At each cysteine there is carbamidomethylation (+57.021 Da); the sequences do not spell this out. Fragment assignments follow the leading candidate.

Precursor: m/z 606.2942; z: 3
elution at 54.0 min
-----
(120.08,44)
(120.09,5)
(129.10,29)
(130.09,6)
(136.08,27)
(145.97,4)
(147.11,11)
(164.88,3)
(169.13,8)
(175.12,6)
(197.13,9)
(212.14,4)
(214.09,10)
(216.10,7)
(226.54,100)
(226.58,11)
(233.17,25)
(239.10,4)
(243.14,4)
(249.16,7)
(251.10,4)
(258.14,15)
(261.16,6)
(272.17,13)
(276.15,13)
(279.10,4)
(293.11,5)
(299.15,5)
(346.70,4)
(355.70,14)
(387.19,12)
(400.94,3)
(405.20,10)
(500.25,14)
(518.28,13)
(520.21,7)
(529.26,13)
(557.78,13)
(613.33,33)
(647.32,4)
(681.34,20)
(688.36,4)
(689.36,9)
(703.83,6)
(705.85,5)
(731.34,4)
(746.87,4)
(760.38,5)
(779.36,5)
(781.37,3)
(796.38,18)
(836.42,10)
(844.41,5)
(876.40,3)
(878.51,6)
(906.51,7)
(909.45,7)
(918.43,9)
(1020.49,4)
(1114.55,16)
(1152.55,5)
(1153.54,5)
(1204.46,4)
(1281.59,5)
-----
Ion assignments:
147.11  y1
276.15  y2
405.20  y3
518.28  y4
681.34  y5
796.38  y6
909.45  y7
1152.55  y9
1281.59  y10
261.16  b2
129.10  y1-18
130.09  y1-17
258.14  y2-18
387.19  y3-18
779.36  y6-17
1020.49  y8-17
647.32  b5-18
233.17  a2
520.21  internal-M[+15.9949]KED
120.08  imm(F)
136.08  imm(Y)
Call: LFM[+15.9949]KEDQLDYLEEK (almost certain)
Modifications: oxidation on M3
Formula: C81H125N17O28S
Theoretical neutral mass: 1815.8601 Da
Error: +0.4 ppm
Cleavages seen: 10 of 13
Protein match: Histidine kinase/HSP90-like ATPase domain-containing protein (FOMPIDRAFT_1109676, S8EQ62)
Location: 175-188
Observed mass: 1815.861 Da
Stretches of unproven order: L1-F2, M3-K4, D6-Q7

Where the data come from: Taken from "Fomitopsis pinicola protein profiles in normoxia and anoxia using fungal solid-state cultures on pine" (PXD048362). In terms of species, the sample is from Fomitopsis pinicola. The proteins underwent trypsin digestion. Note that the instrument was Orbitrap Exploris 480.